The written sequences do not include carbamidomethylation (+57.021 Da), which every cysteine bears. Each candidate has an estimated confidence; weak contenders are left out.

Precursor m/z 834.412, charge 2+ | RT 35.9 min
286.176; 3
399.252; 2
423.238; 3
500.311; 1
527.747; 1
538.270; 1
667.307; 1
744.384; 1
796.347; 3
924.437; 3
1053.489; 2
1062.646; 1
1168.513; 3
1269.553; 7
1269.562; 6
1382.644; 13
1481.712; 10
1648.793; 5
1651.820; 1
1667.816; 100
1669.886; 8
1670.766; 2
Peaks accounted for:
* 423.238 = y3+
* 538.270 = y4+
* 667.307 = y5+
* 796.347 = y6+
* 924.437 = y7+
* 1053.489 = y8+
* 1168.513 = y9+
* 1269.562 = y10+
* 1382.644 = y11+
* 1481.712 = y12+
* 286.176 = b3+
* 500.311 = b5+
* 744.384 = b7+
* 1667.816 = parent+
Candidates, best first:
  SVVITDEKEEDFTR, probability 0.99
PTMs: none | Chemical formula: C71H114N18O28 | Theoretical neutral mass: 1666.8050 Da | Share of listed intensity explained: 85% | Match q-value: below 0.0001 | Neutral mass: 1666.809 Da | Order taken from the database: S1-V2, F12-R14

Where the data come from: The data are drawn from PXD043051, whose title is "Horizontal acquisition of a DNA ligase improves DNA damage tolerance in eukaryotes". Source species: Adineta vaga. Sample details: material: whole animal soluble protein extract. Protease used: trypsin. What were the spectra measured on? timsTOF Pro.